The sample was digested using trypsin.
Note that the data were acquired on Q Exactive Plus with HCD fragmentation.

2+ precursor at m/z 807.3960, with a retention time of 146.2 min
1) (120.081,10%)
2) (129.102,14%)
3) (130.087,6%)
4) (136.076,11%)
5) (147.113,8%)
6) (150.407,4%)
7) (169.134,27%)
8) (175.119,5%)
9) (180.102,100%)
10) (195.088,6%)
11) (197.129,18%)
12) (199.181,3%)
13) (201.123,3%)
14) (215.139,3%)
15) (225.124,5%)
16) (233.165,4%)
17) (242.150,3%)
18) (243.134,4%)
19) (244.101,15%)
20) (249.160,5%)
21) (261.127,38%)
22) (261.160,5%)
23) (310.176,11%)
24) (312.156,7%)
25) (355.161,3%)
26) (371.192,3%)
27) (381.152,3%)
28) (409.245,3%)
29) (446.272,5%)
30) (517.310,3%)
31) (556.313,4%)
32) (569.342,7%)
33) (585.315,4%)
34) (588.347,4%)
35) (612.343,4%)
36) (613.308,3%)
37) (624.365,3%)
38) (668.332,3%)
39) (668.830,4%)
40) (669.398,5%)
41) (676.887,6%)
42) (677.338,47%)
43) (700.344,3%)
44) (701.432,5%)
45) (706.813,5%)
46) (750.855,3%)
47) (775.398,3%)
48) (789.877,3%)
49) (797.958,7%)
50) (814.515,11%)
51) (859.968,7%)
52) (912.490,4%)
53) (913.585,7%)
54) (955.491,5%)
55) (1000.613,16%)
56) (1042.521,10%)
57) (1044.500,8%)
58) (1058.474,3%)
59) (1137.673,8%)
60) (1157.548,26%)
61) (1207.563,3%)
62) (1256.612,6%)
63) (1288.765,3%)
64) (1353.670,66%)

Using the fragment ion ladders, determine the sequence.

Precursor: m/z 807.3960; charge: 2+; neutral mass: 1612.777 Da.

Here is the y series, read from the C-terminus and starting from water plus a proton (19.018):
y1 147.113: +128.095 = K
y2 310.176: +163.063 = Y
y3 409.245: +99.069 = V
y4 556.313: +147.068 = F
y5 669.398: +113.085 = L/I
y(n) 955.491: +286.093 = a gap, left open
y(n) 1042.521: +87.030 = S
y(n) 1157.548: +115.027 = D
y(n) 1256.612: +99.064 = V
y(n) 1353.670: +97.058 = P
Beyond the last y ion, up to the whole peptide (MH+): 260.11 = a gap that may be L/I + M(+15.99), or P + Y (this step gives no order)

The b-ion series, read from the N-terminus, with a start of 1.007 (one proton):
b2 261.127: +260.120 = a gap that may be L/I + M(+15.99), or P + Y (this step gives no order)
b(n) 1058.474: +797.347 = a gap, left open

Sequence with mass gaps: <260.120>PVDS<286.093>LFVYK. Mass does not tell L from I, so L stands for either.

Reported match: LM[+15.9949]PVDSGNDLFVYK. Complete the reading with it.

260.120 Da is LM[+15.9949], whose residues add up to 260.119.
286.093 Da is GND, whose residues add up to 286.091.
Total: 1612.781 Da calculated, 1612.777 Da from the precursor.

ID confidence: firm
Marked peaks:
147.113	y1
310.176	y2
409.245	y3
556.313	y4
669.398	y5
955.491	y8
1042.521	y9
1157.548	y10
1256.612	y11
1353.670	y12
677.338	y12++
750.855	y13++
261.127	b2
1058.474	b10
129.102	y1-H2O
130.087	y1-NH3
668.332	y12-H2O++
668.830	y12-NH3++
197.129	b2-CH4SO
775.398	p-CH4SO++
233.165	internal LF-CO
261.160	internal LF
312.156	internal PVD
120.081	imm F
136.076	imm Y